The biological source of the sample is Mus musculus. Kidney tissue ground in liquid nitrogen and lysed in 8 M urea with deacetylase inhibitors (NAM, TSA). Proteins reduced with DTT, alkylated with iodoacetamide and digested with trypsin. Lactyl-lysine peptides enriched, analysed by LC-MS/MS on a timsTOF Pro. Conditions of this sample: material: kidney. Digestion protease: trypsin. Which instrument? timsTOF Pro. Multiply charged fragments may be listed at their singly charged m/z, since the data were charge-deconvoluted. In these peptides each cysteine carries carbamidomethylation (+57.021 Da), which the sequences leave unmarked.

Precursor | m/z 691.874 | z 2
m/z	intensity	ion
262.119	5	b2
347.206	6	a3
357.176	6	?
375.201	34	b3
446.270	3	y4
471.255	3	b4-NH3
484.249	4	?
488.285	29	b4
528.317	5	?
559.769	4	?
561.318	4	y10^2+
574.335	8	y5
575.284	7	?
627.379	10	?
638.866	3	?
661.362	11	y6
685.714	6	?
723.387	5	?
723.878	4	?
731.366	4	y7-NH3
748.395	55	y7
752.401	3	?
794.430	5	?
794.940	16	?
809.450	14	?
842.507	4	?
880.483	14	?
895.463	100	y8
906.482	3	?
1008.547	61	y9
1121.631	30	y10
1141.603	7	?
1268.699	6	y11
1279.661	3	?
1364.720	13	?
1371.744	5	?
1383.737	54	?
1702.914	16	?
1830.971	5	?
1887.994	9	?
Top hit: NFLLFSSQTAVR (confidence 99%)
Modified residues: none; Molecular formula: C63H99N17O18; Calculated monoisotopic mass: 1381.7354 Da; Share of listed intensity explained: 62%; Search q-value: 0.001; Neutral mass: 1381.733 Da; Order taken from the database: T9-R12